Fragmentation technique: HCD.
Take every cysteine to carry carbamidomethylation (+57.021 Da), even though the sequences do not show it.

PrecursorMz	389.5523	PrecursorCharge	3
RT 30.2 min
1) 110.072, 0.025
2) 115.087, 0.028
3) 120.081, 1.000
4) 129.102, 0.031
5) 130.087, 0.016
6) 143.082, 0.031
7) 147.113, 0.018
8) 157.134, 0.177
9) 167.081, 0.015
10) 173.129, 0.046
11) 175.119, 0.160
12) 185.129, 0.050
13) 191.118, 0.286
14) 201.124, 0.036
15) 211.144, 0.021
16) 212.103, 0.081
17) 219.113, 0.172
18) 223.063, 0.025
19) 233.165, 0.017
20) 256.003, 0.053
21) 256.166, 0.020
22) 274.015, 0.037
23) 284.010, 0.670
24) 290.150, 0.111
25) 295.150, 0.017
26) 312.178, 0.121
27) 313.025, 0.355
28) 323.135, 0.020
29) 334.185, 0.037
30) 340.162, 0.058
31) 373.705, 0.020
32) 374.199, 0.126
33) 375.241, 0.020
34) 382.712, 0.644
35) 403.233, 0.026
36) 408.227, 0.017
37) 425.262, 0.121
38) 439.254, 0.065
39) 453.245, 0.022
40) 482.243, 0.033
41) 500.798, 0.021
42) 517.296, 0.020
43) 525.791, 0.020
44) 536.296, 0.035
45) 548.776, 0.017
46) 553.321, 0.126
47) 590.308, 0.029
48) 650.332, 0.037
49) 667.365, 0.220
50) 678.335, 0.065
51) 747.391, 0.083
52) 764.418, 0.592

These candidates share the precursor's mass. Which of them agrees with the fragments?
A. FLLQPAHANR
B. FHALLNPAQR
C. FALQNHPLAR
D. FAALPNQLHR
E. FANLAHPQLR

D - FAALPNQLHR. Matched b and y ions by option: 1 for A, 1 for B, 2 for C, 12 for D and 2 for E.

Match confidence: very strong, 99%
Peak identities:
110.072,Imm-H
115.087,internal AA-CO
120.081,Imm-F
143.082,internal AA
157.134,internal AL-CO
175.119,y1+
185.129,internal AL
191.118,a2+
211.144,internal LP
212.103,internal PN
219.113,b2+
256.166,internal AAL
290.150,b3+
295.150,y2-NH3+
312.178,y2+
334.185,y5++
340.162,internal PNQ
374.199,y6-NH3++
375.241,a4+
382.712,y6++
403.233,b4+
425.262,y3+
439.254,y7++
453.245,internal LPNQ
536.296,y4-NH3+
553.321,y4+
590.308,internal PNQLH
650.332,y5-NH3+
667.365,y5+
747.391,y6-NH3+
764.418,y6+